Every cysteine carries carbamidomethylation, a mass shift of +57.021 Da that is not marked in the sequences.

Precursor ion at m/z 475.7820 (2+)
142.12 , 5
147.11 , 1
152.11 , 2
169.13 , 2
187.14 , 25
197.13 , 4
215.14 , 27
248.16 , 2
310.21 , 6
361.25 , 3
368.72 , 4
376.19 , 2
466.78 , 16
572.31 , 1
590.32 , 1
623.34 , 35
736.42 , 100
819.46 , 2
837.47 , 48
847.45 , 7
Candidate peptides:
1) LTLFDLTK (near certain, 99%)
Monoisotopic mass: 949.5484 Da
Bond coverage: 6 of 7
Protein's organism: Actinidia chinensis
Residues whose order the peaks leave open: F4-D5
Ion assignments:
142.12 , 5 unassigned
147.11 , 1 y1
152.11 , 2 unassigned
169.13 , 2 unassigned
187.14 , 25 a2
197.13 , 4 b2-H2O
215.14 , 27 b2
248.16 , 2 y2
310.21 , 6 b3-H2O
361.25 , 3 y3
368.72 , 4 y6²⁺
376.19 , 2 LFD internal
466.78 , 16 p-H2O²⁺
572.31 , 1 b5-H2O
590.32 , 1 b5
623.34 , 35 y5
736.42 , 100 y6
819.46 , 2 y7-H2O
837.47 , 48 y7
847.45 , 7 unassigned

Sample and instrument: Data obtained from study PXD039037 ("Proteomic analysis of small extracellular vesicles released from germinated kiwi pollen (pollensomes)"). Sample: Actinidia chinensis. Recorded for this sample: material: extracellular vesicles from pollen; treatment: germinated pollen; medium: germination medium (10% sucrose, boric acid, calcium nitrate). The protein sample was treated with trypsin for digestion. The mass spectrometer was TripleTOF 6600.